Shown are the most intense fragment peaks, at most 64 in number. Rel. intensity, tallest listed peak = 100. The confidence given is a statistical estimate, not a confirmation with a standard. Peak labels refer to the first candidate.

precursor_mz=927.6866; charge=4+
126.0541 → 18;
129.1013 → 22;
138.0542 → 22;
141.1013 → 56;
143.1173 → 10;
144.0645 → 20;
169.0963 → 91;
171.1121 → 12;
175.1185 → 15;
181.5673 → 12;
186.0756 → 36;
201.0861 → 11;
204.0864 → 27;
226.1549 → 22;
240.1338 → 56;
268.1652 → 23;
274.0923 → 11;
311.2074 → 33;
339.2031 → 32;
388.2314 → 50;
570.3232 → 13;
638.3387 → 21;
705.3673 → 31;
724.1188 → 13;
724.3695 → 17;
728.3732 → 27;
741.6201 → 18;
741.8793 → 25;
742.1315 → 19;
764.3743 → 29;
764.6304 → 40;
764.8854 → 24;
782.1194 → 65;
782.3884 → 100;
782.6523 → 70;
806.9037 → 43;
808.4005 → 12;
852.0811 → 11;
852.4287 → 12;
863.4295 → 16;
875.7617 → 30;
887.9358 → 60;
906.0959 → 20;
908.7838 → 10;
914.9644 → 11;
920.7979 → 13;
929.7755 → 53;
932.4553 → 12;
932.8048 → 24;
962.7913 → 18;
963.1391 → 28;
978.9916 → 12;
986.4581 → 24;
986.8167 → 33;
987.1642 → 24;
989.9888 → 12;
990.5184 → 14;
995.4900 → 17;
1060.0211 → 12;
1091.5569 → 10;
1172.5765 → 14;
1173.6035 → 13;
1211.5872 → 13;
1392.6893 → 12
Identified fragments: no assignments
Top candidate: not identified
Precursor neutral mass: 3706.717 Da

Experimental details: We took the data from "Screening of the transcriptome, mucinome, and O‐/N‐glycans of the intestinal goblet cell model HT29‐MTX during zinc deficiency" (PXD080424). organism=Homo sapiens. The protease used was trypsin. Instrument: Orbitrap Eclipse; fragmentation: HCD.